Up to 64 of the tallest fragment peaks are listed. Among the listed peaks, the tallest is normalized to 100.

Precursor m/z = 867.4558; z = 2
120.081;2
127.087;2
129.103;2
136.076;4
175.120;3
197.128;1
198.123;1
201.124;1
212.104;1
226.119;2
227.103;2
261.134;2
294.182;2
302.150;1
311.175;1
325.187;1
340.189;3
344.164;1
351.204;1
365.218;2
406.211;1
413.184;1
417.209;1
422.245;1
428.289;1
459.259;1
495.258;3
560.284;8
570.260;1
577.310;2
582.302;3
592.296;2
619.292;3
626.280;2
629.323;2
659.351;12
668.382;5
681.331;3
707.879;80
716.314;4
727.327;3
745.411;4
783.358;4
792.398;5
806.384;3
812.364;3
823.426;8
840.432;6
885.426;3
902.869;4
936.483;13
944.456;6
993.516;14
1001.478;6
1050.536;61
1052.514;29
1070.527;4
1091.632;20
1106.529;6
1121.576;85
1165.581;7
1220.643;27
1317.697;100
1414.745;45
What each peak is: y1 175.120 | y4 577.310 | y8 993.516 | y9 1050.536 | y10 1121.576 | y11 1220.643 | y12 1317.697 | y12++ 659.351 | y13 1414.745 | y13++ 707.879 | b4 417.209 | y4-NH3 560.284 | b3-H2O 302.150 | a2 129.103 | int PV 197.128 | int GGP 212.104 | int PPV 294.182 | int PVAG 325.187 | int PPVA 365.218 | Y immonium 136.076
Top hit: GVYPPVAGGPVYW[+31.9898]ALR
Match probability: 85%
Other contenders: another sequence or form 15%
Calculated monoisotopic mass: 1732.8937 Da
Bond coverage: 8 of 15
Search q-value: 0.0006
Protein match: Membrane protein (BN1205_102930, B9PPA5)
Species: Toxoplasma gondii
Order taken from the database: G1-Y3, G9-Y12, W13-L15

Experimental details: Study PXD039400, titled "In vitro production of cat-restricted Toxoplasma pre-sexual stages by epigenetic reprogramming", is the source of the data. Organisms in this study: Homo sapiens and Toxoplasma gondii RH. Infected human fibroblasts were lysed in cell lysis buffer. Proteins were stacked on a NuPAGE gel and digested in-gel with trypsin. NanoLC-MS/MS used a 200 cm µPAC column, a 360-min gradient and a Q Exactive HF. Recorded for this sample: strain: RH AP2XII-1 mAID / AP2XI-2 mAID; material: infected human foreskin fibroblast cells; genotype: AP2XII-1 and AP2XI-2 conditional double knockdown (auxin-inducible degron); treatment: indole-3-acetic acid (AP2 depletion); time: 48 h; medium: DMEM with 10% fetal bovine serum. Cleaved with trypsin. MS instrument: Q Exactive HF.